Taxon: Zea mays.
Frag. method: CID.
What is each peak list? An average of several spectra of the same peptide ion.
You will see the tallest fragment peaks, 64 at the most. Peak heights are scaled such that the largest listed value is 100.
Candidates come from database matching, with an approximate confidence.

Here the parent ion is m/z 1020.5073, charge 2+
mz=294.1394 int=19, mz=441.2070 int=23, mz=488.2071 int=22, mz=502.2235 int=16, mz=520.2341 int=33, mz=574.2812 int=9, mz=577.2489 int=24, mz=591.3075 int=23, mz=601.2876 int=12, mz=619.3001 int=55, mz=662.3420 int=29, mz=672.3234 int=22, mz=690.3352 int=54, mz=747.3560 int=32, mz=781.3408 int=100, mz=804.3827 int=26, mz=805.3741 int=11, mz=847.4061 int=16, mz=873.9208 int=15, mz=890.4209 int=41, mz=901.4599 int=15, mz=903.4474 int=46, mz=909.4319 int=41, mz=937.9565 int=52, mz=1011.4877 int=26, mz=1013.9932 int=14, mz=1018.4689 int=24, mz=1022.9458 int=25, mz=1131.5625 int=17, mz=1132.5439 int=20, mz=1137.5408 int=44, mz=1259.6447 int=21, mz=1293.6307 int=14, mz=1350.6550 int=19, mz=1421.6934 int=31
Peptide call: FLSGDVAGGVDLKPNEFQF (99%)
PTMs: none
Theoretical neutral mass: 2039.0000 Da
Intensity explained: 88%
From protein: indole-2-monooxygenase (CYP71C4, Q43257)
Position in protein: 453-471
Species: Zea mays
Identified fragments:
ion	m/z
y2+	294.1394
y3+	441.2070
y6+	781.3408
y7+	909.4319
y9+	1137.5408
y11+	1293.6307
y12+	1350.6550
y13+	1421.6934
y17++	890.4209
b5+	520.2341
b6+	619.3001
b7+	690.3352
b8+	747.3560
b9+	804.3827
b10+	903.4474
b11+	1018.4689
b12+	1131.5625
b13+	1259.6447
b17++	873.9208
b18++	937.9565
b5-H2O+	502.2235
b6-H2O+	601.2876
b7-H2O+	672.3234
a6+	591.3075
a7+	662.3420
prec-H2O++	1011.4877
internal PNEF	488.2071
b9+ 13C	805.3741